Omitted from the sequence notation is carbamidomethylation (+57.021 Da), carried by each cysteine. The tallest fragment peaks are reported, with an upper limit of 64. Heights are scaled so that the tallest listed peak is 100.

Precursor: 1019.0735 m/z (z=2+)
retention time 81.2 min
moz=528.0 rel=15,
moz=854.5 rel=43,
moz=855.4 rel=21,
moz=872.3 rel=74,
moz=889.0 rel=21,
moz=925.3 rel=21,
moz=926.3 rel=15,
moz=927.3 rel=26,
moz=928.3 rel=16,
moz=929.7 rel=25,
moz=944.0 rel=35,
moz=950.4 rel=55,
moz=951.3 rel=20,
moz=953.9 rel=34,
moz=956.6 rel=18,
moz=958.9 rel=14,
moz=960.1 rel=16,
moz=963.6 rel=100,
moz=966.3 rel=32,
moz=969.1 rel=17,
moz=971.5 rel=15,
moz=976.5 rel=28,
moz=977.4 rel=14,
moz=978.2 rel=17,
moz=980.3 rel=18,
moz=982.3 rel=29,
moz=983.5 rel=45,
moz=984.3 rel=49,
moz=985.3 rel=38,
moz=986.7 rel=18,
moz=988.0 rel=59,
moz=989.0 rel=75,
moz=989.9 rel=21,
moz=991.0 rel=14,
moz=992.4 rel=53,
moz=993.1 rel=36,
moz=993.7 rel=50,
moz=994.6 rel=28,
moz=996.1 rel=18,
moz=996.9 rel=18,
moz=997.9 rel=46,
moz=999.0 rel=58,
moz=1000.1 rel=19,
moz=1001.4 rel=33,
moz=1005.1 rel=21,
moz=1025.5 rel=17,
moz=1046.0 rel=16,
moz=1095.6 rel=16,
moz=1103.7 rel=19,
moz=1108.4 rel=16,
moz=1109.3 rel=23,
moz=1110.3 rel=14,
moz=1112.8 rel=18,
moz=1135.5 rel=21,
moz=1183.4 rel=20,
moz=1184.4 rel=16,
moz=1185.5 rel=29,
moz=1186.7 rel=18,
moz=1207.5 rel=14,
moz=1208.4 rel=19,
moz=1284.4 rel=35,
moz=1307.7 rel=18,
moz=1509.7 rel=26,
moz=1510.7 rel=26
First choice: none found
Observed mass: 2036.132 Da

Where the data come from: Sample details: material: liver. Digestion protease: trypsin. Ion dissociation was performed by CID. Low-resolution MS/MS; allow 0.5 m/z on fragment masses.